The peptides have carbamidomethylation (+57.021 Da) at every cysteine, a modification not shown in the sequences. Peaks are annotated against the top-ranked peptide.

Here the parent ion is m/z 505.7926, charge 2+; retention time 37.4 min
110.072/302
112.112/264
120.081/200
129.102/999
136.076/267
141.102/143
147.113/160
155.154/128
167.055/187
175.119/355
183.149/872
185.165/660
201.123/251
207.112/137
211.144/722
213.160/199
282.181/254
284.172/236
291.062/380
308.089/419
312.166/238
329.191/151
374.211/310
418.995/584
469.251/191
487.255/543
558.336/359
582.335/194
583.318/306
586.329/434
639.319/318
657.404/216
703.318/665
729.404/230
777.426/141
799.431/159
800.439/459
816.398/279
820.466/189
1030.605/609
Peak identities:
147.113 y1
284.172 y2
582.335 y5
729.404 y6
800.439 y7
211.144 b2
282.181 b3
129.102 y1-H2O
112.112 a1
183.149 a2
110.072 Imm-H
120.081 Imm-F
Possible identities:
1. (+26)-LAAFGQLHK - leaning

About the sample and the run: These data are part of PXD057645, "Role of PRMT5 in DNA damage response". The sample originates from Homo sapiens. The protease here was trypsin. The fragmentation method was HCD, and the measurements were made on Orbitrap Exploris 240.